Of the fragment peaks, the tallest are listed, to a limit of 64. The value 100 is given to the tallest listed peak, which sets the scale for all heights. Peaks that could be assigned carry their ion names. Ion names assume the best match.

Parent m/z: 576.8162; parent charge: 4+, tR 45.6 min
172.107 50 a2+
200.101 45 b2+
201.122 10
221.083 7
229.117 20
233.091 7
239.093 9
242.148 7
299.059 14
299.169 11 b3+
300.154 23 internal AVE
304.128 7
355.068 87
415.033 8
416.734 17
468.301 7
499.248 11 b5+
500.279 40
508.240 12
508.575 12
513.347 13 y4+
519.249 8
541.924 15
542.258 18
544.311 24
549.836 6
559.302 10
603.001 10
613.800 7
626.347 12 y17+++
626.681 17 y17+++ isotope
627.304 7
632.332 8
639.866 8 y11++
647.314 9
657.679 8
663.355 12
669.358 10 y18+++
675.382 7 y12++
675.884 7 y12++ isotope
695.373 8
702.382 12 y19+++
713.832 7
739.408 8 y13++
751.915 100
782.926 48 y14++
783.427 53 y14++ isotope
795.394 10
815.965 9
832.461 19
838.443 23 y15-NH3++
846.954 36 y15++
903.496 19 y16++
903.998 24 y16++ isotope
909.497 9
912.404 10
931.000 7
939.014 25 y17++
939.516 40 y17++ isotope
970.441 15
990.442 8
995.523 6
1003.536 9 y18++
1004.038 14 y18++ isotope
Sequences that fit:
#1 (+57.02)-AAVEALQSQALHATSQQPLRK (toss-up)
Neutral mass: 2303.236 Da

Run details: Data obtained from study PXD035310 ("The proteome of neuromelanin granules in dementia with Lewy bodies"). The sample derives from Homo sapiens. The peptides result from digestion with trypsin. Acquired on Orbitrap Fusion Lumos with HCD.